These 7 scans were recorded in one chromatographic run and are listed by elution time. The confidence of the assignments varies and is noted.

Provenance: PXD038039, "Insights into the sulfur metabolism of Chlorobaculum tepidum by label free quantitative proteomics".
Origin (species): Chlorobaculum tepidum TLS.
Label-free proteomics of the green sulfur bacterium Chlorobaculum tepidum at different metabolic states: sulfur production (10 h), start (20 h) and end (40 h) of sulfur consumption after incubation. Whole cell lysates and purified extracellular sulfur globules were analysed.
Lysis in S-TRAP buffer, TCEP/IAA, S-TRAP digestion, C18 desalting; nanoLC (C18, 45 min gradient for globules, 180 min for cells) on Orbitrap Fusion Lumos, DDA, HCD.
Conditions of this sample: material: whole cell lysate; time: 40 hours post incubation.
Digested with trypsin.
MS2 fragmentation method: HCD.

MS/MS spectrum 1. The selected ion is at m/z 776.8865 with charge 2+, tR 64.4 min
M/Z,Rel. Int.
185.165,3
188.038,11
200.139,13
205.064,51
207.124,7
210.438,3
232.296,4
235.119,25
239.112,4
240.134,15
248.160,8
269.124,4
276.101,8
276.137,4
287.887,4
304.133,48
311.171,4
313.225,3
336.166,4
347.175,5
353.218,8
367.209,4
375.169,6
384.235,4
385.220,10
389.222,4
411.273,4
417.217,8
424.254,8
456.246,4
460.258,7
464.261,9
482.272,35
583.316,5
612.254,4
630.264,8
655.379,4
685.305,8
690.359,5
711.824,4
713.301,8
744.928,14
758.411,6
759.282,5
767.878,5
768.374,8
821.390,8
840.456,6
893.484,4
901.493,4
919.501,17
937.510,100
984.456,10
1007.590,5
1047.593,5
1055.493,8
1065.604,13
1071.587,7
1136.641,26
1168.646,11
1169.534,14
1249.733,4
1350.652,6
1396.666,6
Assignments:
821.390  y9
984.456  y10 +Y
1055.493  y11 +A
1169.534  y12 +N
384.235  b3 +INR
711.824  y14-NH3^2
367.209  b3-NH3
200.139  a2
767.878  precursor-H2O^2
768.374  precursor-NH3^2
Suggested sequence: INRNAYGSMGGGSLR [very likely]
Modifications: none; Elemental formula: C63H105N23O21S; Mass error: +0.5 ppm; Bonds covered: 4 of 14

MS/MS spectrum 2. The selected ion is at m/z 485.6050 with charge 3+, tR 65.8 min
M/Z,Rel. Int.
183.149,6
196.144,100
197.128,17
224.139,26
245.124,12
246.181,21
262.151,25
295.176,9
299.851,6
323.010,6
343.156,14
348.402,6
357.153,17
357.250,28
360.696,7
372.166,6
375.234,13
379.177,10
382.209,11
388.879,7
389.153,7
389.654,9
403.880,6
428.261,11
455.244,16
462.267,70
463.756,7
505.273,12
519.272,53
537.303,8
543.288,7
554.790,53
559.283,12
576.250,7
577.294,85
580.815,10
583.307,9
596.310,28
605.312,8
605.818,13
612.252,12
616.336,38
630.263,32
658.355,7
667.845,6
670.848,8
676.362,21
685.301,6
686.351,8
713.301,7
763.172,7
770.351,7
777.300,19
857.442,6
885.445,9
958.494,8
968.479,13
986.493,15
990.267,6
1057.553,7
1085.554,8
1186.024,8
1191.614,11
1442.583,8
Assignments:
246.181  y2 +VK
1191.614  b12-H2O
Suggested sequence: GIDIGLAWNPATVK [toss-up]
Likely co-fragmented peptide: FSHGGSGM[Oxidation]VDSISR, charge 3, m/z 484.89; its peaks: y2 262.151, b3 372.166, y3 375.234, y4 462.267, y5 577.294, b7 630.263, y6 676.362, b8 777.300

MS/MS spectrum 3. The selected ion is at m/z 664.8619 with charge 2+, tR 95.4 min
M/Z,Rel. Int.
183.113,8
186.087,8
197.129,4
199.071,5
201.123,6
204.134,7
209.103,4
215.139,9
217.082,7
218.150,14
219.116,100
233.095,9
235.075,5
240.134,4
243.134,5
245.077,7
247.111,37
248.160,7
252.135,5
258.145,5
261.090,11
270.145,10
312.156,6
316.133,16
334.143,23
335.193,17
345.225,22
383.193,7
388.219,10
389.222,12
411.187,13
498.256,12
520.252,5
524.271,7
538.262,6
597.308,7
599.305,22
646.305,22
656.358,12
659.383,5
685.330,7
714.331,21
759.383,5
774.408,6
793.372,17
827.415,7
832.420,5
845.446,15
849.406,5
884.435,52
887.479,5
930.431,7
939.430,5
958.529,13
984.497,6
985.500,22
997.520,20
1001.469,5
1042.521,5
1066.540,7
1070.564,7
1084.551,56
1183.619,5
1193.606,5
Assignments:
345.225  y3 +GLR
243.134  b2 +EI
984.497  b8
215.139  a2
656.358  precursor-NH3^2
Suggested sequence: EIVREELDGLR [toss-up]
Likely co-fragmented peptide: M[Oxidation]VSLGIDTYSTK, charge 2, m/z 665.83; its peaks: b2 247.111, y2 248.160, b3 334.143, y3 335.193, y4 498.256, y5 599.305, y6 714.331, y7 827.415, y8 884.435, y9 997.520, y10 1084.551, y11 1183.619

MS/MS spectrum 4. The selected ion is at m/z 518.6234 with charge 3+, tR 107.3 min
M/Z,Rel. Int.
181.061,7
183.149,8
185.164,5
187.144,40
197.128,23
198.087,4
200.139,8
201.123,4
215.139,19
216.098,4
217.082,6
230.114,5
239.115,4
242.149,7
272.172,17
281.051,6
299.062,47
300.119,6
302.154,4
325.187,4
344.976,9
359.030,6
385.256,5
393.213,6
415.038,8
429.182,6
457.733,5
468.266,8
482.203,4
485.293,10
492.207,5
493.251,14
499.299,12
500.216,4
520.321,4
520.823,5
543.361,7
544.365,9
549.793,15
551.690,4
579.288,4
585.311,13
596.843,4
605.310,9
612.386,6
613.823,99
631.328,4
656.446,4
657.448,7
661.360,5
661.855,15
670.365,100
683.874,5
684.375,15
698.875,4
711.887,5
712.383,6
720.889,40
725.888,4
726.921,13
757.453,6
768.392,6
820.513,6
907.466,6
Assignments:
485.293  y4
393.213  y6^2 +HY
457.733  y7^2 +E
493.251  y8^2 +A
549.793  y9^2 +I
585.311  y10^2 +A
613.823  y11^2 +G
670.365  y12^2 +L
720.889  y13^2 +T
215.139  b2 +LT
468.266  y4-NH3
631.328  y5-NH3
768.392  y6-NH3
605.310  y11-NH3^2
661.360  y12-H2O^2
661.855  y12-NH3^2
711.887  y13-H2O^2
197.128  b2-H2O
187.144  a2
242.149  int(LGA)
712.383  y13-H2O^2 iso1
Suggested sequence: LTLGAIAEHYPGRR [near certain]
Modifications: none; Elemental formula: C69H112N22O19; Mass error: +0.6 ppm; Bonds covered: 9 of 13

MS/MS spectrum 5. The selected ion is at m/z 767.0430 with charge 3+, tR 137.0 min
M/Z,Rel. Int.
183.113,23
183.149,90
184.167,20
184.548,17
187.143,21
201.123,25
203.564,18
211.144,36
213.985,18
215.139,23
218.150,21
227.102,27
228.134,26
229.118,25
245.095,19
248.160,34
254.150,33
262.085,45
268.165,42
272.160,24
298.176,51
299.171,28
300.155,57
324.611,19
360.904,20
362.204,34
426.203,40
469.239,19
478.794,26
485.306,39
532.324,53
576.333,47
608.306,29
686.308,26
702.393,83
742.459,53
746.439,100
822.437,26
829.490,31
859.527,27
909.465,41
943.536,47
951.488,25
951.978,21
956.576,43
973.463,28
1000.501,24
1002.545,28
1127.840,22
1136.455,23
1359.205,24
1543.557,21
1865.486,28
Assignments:
248.160  y2 +TK
362.204  y3 +N
576.333  y5 +TI
746.439  y7 +GL
859.527  y8 +L
956.576  y9 +P
478.794  y9^2
262.085  b3 +GGM[Oxidation]
254.150  int(GLT-H2O)
268.165  int(PLG)
272.160  int(GLT)
Suggested sequence: GGM[Oxidation]IM[Oxidation]MGKDFENPLGLTINTK [toss-up]; or GGM[Oxidation]IMM[Oxidation]GKDFENPLGLTINTK [toss-up]

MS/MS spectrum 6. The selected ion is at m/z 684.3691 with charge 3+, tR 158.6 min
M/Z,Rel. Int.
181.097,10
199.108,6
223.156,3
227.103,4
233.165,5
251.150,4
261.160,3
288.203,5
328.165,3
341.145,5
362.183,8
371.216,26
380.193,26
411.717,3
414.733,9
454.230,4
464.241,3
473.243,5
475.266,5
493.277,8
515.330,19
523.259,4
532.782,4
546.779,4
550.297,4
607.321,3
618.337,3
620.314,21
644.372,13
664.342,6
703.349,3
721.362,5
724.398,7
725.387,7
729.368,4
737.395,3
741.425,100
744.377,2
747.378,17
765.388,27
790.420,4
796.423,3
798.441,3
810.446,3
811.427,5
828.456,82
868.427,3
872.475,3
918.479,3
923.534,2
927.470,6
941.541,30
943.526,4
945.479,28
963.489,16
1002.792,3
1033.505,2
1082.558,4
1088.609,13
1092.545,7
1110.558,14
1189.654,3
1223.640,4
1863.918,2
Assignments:
288.203  y2 +IR
515.330  y4 +NL
644.372  y5 +E
741.425  y6 +P
371.216  y6^2
828.456  y7 +S
414.733  y7^2
941.541  y8 +L
1088.609  y9 +F
1189.654  y10 +T
380.193  b3 +ELH
493.277  b4 +I
550.297  b5 +G
607.321  b6 +G
664.342  b7 +G
765.388  b8 +T
963.489  b10 +PT
1110.558  b11 +F
1223.640  b12 +L
724.398  y6-NH3
810.446  y7-H2O
811.427  y7-NH3
923.534  y8-H2O
362.183  b3-H2O
475.266  b4-H2O
747.378  b8-H2O
945.479  b10-H2O
473.243  b10-H2O^2
1092.545  b11-H2O
546.779  b11-H2O^2
737.395  a8
1082.558  a11
181.097  int(TP-H2O)
199.108  int(TP)
223.156  int(LH-CO)
227.103  int(PE)
233.165  int(FL-CO)
251.150  int(LH)
261.160  int(FL)
341.145  int(PEN)
454.230  int(PENL)
Suggested sequence: ELHIGGGTPTFLSPENLIR [near certain]
Modifications: none; Elemental formula: C92H147N25O28; Mass error: +0.4 ppm; Bonds covered: 14 of 18
Likely co-fragmented peptide: RQPGSAFKPFVYAAAIDQGIPANYR, charge 4, m/z 685.11; its peaks: y4 523.259, y5 620.314, b7 744.377, y7 790.420, b8 872.475, y8 918.479, y9 1033.505

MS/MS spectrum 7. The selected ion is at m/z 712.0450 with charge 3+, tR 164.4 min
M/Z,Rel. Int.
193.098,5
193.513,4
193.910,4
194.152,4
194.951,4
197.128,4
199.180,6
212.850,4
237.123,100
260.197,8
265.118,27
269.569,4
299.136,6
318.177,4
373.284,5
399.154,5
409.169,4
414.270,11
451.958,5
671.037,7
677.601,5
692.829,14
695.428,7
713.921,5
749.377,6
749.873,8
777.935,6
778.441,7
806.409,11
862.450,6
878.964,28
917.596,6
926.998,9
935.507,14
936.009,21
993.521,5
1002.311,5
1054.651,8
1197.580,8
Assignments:
260.197  y2 +LK
373.284  y3 +L
917.596  y7
1054.651  y8 +H
777.935  y12^2
878.964  y14^2 +SD
935.507  y15^2 +L
265.118  b2 +TY
926.998  y15-NH3^2
237.123  a2
778.441  y12^2 iso1
936.009  y15^2 iso1
Suggested sequence: TYLSDEELEHFRQLLLK [very likely]
Modifications: none; Elemental formula: C97H152N24O30; Mass error: +1.2 ppm; Bonds covered: 7 of 16